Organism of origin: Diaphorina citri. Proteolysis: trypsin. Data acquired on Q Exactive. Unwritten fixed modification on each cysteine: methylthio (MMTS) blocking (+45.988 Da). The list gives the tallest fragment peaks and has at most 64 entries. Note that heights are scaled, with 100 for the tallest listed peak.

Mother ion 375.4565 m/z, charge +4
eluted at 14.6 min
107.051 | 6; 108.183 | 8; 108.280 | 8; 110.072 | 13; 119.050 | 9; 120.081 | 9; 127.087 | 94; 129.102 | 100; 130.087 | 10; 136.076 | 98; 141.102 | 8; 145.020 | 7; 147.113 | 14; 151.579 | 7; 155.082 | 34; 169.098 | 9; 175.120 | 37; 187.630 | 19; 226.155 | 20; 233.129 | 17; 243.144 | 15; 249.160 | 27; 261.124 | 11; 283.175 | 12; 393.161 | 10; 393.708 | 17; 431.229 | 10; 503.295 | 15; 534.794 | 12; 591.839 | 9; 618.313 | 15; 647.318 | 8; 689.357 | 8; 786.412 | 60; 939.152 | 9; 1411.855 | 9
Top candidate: GPYLGPKPADEAKR
Match confidence: 0.99
Other contenders: none
Modified residues: none
Chemical formula: C67H107N19O20
Theoretical neutral mass: 1497.7940 Da
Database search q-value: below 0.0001
From protein: Transgelin (LOC103518515, A0A1S3DH29)
Organism: Diaphorina citri
Measured neutral mass: 1497.797 Da
Order not fixed by the main ion series: G1-P2, Y3-L4, G5-K7, A9-D10, A12-K13
Labelled peaks: 127.087 a2; 136.076 immonium Y; 141.102 internal PA-CO; 155.082 b2; 169.098 internal PA; 175.120 y1; 187.630 y3^2; 226.155 internal PK; 233.129 internal PY-CO; 243.144 y4-H2O^2; 261.124 internal PY; 283.175 internal GPK; 393.708 y7^2; 431.229 b4; 503.295 y4; 534.794 y10^2; 689.357 y6; 786.412 y7